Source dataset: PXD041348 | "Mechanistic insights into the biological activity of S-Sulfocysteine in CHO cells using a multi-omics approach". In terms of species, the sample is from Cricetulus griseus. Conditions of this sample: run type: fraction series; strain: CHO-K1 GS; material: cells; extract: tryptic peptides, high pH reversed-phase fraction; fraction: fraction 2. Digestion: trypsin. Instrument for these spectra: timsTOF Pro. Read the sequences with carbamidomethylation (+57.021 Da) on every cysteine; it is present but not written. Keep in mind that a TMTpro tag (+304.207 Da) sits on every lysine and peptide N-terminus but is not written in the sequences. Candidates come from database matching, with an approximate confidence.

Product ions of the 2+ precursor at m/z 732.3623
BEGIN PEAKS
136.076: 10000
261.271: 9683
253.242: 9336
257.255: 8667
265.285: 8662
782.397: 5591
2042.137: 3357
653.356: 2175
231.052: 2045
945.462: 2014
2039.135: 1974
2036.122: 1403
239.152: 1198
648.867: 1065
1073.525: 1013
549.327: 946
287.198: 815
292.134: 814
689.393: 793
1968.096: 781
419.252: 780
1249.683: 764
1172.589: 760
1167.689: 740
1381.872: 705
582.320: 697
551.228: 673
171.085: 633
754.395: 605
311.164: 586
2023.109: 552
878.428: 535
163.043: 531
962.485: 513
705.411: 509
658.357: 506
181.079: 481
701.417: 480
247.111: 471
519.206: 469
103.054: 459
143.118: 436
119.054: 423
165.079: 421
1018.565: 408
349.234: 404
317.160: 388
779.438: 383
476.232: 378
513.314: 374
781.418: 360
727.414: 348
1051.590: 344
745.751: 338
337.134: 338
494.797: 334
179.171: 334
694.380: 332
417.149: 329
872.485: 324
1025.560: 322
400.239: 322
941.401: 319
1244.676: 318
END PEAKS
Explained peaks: 292.134: y2, 419.252: b1, 582.320: b2, 653.356: b3, 782.397: b4, 945.462: b5, 1073.525: b6, 1172.589: b7, 551.228: internal YQVC, 136.076: immonium Y
Candidates:
- NYAEYQVCL [confident]
Mods: only the fixed ones | Bonds covered: 7 of 8 | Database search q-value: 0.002 | Observed mass: 1462.710 Da | Termini: one end was not made by the enzyme